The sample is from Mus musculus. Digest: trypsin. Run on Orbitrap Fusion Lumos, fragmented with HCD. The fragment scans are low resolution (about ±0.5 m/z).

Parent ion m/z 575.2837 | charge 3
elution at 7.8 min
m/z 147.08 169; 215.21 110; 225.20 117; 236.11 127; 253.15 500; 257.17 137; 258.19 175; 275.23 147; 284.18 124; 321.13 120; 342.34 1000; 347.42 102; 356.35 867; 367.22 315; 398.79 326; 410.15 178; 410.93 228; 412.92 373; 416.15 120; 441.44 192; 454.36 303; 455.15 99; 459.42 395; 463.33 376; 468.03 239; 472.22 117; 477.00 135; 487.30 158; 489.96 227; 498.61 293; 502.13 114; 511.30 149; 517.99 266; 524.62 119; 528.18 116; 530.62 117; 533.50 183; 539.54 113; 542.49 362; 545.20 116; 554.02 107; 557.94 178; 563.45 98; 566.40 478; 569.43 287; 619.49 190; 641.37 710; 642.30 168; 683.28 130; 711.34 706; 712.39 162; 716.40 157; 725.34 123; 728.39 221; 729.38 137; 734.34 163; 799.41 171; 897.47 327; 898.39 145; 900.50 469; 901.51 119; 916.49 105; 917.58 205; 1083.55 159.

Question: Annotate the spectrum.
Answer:
y2 +QK	275.23
y4 +PD	487.30
y6 +PG	641.37
y7 +S	728.39
y8 +A	799.41
y9 +T	900.50
b6	711.34
b6(2+)	356.35
b7(2+) +L	412.92
b8(2+) +T	463.33
b10 +AS	1083.55
b10(2+)	542.49
b12(2+) +PG	619.49
b14(2+) +PD	725.34
y2-18	257.17
y2-17	258.19
b8-18(2+)	454.36
b9-18(2+)	489.96
b10-18(2+)	533.50
b14-18(2+)	716.40
y1 or a2	147.08
parent-18(3+)	569.43
y6 isotope	642.30
b6 isotope	712.39
y9 isotope	901.51

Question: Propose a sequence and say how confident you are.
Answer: SSRENHLTASPGPDQK
Assignment confidence: 99%
Could also be: none

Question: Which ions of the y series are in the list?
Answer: y2, y4, y6, y7, y8 and y9.